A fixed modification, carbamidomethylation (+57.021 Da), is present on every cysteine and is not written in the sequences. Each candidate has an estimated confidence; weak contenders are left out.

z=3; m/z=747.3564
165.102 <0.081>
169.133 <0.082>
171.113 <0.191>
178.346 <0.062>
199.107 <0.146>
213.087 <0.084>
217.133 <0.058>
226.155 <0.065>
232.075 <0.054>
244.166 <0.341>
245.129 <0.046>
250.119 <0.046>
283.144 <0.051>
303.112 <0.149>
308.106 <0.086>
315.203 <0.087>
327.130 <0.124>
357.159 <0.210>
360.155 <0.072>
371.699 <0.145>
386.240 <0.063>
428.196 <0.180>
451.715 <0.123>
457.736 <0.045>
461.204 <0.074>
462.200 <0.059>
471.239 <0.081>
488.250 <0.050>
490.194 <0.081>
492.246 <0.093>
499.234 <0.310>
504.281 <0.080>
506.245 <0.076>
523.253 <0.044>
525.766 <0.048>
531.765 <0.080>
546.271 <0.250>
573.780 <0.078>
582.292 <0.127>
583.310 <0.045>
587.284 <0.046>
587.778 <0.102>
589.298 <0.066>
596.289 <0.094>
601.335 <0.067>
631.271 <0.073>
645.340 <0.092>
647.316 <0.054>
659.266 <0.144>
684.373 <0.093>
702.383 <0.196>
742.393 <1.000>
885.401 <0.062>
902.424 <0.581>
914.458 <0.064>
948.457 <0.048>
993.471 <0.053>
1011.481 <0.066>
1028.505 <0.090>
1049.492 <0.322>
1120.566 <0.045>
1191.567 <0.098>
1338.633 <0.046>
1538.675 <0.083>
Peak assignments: y2+ +PK 244.166; y3+ +A 315.203; y4+ +A 386.240; y5+ +C 546.271; y6+ +V 645.340; y7+ +P 742.393; y7++ 371.699; y8+ +C 902.424; y8++ 451.715; y9+ +F 1049.492; y13+ 1538.675; b2+ +TP 199.107; b4+ +FD 461.204; b5+ +K 589.298; b6+ +L 702.383; b8+ +PD 914.458; b8++ 457.736; b9+ +N 1028.505; b10+ +Y 1191.567; b10++ 596.289; b11+ +F 1338.633; y2-H2O+ 226.155; y8-NH3+ 885.401; b6-H2O+ 684.373; b9-NH3+ 1011.481; b9-NH3++ 506.245; b10-H2O++ 587.284; b10-NH3++ 587.778; a2+ 171.113; internal-PD 213.087; internal-PF-CO 217.133; internal-CA 232.075; internal-PF 245.129; internal-CAA 303.112; internal-FC 308.106; internal-PDN 327.130; internal-CPV 357.159; internal-PFD 360.155; internal-PVCA 428.196; internal-PFDK 488.250; internal-PDNY 490.194; internal-PVCAA 499.234; internal-FDKL 504.281; internal-PFDKL 601.335
Best candidate: TPFDKLPDNYFCPVCAAPK
Match probability: 0.99
Lower-ranked matches: none close
PTMs: only the fixed ones; Chemical formula: C102H150N24O29S2; Error: +1.4 ppm; Share of listed intensity explained: 82%; Cleavages seen: 14 of 18; Observed mass: 2239.047 Da; Residues the ladder does not order: T1-P2, F3-D4, P7-D8, P18-K19

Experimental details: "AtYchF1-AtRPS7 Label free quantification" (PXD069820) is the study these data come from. The sample comes from Arabidopsis thaliana. The sample: material: whole seedlings; time: 11 days old. Proteolysis was carried out with trypsin. Recorded with HCD fragmentation (instrument: Orbitrap Fusion Lumos).